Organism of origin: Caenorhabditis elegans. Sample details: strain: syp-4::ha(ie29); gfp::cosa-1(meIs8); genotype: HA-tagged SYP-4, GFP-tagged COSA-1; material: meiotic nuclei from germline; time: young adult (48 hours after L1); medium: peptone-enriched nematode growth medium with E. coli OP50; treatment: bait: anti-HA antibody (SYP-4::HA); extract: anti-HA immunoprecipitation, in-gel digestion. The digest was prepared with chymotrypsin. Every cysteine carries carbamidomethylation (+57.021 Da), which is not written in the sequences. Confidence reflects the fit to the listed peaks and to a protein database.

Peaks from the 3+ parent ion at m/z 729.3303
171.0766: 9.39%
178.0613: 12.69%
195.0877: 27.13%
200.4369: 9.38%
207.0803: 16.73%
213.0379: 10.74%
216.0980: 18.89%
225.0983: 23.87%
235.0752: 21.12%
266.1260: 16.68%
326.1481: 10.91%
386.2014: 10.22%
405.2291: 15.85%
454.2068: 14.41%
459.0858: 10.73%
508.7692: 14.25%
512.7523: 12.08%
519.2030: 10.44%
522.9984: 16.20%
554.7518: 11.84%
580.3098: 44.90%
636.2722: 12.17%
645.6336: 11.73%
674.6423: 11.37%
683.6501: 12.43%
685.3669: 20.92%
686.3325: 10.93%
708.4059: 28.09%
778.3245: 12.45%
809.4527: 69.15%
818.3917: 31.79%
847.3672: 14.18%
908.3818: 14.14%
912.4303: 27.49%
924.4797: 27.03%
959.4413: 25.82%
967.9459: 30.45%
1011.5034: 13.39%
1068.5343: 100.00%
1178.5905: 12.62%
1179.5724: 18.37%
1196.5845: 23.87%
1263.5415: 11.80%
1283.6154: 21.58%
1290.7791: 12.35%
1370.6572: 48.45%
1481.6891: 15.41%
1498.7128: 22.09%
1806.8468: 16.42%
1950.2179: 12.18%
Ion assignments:
580.3098 y4
708.4059 y5
809.4527 y6
405.2291 y6 2+
924.4797 y7
1011.5034 y8
1068.5343 y9
1196.5845 y10
1283.6154 y11
1370.6572 y12
1498.7128 y13
818.3917 y14 2+
912.4303 y16 2+
235.0752 b2
1178.5905 y10-H2O
1179.5724 y10-NH3
1481.6891 y13-NH3
967.9459 y17-NH3 2+
171.0766 b2-CH4SO
207.0803 a2
216.0980 internal SQ
225.0983 internal SH
266.1260 internal HQ
326.1481 internal TSH
454.2068 internal QTSH
Putative peptide: M[+15.9949]SQTSHQSSQGSDTKERLY, probability 0.99
Modifications: oxidation on M1 | Theoretical neutral mass: 2184.9706 Da | Matched intensity: 66% | Backbone bonds with an ion: 13 of 18 | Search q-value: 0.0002 | Protein: Replication protein A C-terminal domain-containing protein (rpa-2, Q95Y97) | Protein positions: 192-210 | Precursor neutral mass: 2184.969 Da | Specificity: one end was not made by the enzyme | Stretches of unproven order: M1-S2, T4-S5, E16-Y19